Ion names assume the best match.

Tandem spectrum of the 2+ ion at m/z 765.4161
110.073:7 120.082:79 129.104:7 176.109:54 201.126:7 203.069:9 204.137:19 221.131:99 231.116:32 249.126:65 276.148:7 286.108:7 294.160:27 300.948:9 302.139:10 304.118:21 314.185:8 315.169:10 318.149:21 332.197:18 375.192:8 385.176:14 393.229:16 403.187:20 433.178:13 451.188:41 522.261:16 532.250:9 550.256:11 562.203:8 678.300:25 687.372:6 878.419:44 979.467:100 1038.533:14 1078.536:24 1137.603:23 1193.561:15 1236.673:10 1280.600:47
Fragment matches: immonium H (110.073), a2 (129.104), b3-18 (276.148), b3 (294.160), b4 (393.229), y12^2+ (687.372), y9 (1038.533), y10 (1137.603), y11 (1236.673)
Possible sequences:
1. GVHVVTVNDYLSAR | good, 90%
Modified residues: none
Calculated monoisotopic mass: 1528.7998 Da
Precursor mass error: +11.7 ppm
Intensity explained: 12%
Neutral mass: 1528.818 Da

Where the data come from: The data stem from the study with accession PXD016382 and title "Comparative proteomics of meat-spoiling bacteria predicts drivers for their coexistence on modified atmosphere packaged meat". Sample conditions: material: bacterial cells; medium: meat simulation medium; time: exponential growth phase. Cleaved with trypsin. How were the spectra acquired? On Q Exactive HF-X, using HCD.